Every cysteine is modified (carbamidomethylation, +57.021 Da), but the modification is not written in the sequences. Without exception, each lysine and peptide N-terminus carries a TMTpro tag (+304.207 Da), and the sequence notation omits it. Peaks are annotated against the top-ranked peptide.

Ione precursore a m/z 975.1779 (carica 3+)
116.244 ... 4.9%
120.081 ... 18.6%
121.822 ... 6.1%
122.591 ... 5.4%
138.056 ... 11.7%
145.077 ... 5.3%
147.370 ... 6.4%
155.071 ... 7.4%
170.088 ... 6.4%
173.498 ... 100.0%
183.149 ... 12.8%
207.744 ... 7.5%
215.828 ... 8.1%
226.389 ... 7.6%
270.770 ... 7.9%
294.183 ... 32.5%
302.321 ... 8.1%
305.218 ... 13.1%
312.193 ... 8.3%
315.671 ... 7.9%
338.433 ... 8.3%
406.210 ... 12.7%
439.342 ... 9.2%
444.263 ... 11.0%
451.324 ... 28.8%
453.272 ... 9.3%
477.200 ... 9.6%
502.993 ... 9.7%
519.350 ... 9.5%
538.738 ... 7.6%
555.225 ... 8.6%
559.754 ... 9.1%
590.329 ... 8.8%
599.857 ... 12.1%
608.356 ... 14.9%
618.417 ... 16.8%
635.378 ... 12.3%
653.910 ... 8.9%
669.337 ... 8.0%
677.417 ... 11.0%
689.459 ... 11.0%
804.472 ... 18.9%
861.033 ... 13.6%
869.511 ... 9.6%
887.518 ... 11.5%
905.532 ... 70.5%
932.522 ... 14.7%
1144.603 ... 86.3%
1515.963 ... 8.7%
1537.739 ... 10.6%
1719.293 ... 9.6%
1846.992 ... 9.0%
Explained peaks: [(120.08, "imm(F)"), (294.18, "int TPL-H2O"), (305.22, "whole tag"), (312.19, "int TPL"), (406.21, "y4"), (519.35, "b2"), (590.33, "y6"), (618.42, "b3"), (689.46, "b4"), (887.52, "b6-H2O"), (905.53, "b6"), (932.52, "y10"), (1144.60, "y12"), (1537.74, "y15")]
Proposed peptides:
  TLVADTPLTAVDFMPDGATLAIGSSR (90%)
Mods: only the fixed ones | Intensity explained: 41% | Backbone bonds with an ion: 9 of 25 | Protein match: Protein NEDD1 (Nedd1, P33215) | Position in protein: 244-269 | Observed mass: 2922.512 Da | Stretches of unproven order: T1-L2, D5-T6, P7-V11, D12-M14, P15-D16, G17-L20, A21-I22, G23-R26

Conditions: Sample origin: Mus musculus. Cleavage enzyme: trypsin. Instrument: Orbitrap Fusion, HCD.